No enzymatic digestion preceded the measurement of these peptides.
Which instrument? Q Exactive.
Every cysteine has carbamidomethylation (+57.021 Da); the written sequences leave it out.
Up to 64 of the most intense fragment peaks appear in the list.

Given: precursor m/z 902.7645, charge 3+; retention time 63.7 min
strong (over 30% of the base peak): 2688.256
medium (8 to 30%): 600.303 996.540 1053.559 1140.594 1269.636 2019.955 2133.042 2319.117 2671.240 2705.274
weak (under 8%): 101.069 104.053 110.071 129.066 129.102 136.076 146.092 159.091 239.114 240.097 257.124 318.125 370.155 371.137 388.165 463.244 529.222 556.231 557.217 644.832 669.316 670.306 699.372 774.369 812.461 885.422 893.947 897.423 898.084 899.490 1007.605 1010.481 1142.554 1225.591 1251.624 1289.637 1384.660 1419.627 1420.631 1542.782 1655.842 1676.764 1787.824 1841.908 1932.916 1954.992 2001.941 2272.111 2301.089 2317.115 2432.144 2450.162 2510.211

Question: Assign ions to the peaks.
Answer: 2019.955 -> y17+; 996.540 -> y8+; 2133.042 -> y18+; 1140.594 -> y10+; 1053.559 -> y9+; 1269.636 -> y11+; 2319.117 -> y19+; 600.303 -> y4+; 2510.211 -> b21-H2O+; 699.372 -> y5+; 557.217 -> b4-NH3+; 1932.916 -> y16+; 159.091 -> W immonium; 240.097 -> b2-NH3+; 463.244 -> y3+; 257.124 -> b2+; 371.137 -> b3-NH3+; 1251.624 -> y11-H2O+; 1384.660 -> y12+; 239.114 -> b2-H2O+; 1225.591 -> y20++; 1676.764 -> y14+; 2450.162 -> y20+; 885.422 -> b7-NH3+; 388.165 -> b3+; 669.316 -> b5-H2O+; 670.306 -> b5-NH3+; 136.076 -> Y immonium; 101.069 -> a1+; 812.461 -> y6+; 318.125 -> internal MW; 556.231 -> b4-H2O+; 370.155 -> b3-H2O+; 2301.089 -> y19-H2O+; 1420.631 -> b11-NH3+; 2432.144 -> y20-H2O+; 1419.627 -> b11-H2O+; 104.053 -> M immonium; 110.071 -> H immonium; 1010.481 -> y17++; 2001.941 -> y17-H2O+; 899.490 -> y7+

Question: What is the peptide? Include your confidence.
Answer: QQMWISKQEYDESGPSIVHRKC, probability 0.99